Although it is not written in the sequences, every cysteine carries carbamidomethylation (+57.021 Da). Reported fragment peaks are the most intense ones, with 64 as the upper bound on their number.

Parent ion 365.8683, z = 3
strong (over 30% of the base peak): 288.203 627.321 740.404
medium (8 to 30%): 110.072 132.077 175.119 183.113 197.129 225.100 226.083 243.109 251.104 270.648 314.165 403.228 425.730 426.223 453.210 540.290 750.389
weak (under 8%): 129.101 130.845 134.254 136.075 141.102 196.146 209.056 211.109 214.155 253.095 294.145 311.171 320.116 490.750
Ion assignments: imm(H) = 110.072, y1 = 175.119, b2-NH3 = 211.109, internal-SH = 225.100, internal-NQ = 243.109, internal-HD = 253.095, y4++ = 270.648, y2 = 288.203, y5++ = 314.165, y3 = 403.228, y7-H2O++ = 425.730, y7-NH3++ = 426.223, internal-ISHD = 453.210, y4 = 540.290, y5 = 627.321, y6 = 740.404
Likeliest peptide: LNQISHDIR - 0.99
Modified residues: none | Precursor error: -0.2 ppm | Intensity explained: 73% | Bond coverage: 6 of 8 | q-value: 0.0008 | From protein: Arachidonate 12-lipoxygenase, 12R-type (ALOX12B, O75342) | Species: Homo sapiens | Neutral mass: 1094.583 Da

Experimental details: The sample is from Homo sapiens. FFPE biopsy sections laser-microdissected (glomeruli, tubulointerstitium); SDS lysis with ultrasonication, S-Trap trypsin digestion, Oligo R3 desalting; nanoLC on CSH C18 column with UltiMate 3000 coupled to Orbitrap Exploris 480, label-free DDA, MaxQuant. Recorded for this sample: material: laser-microdissected kidney biopsy tissue (FFPE); clinical group: idiopathic nephrotic syndrome. enzyme=trypsin. Recorded with HCD fragmentation (instrument: Orbitrap Exploris 480).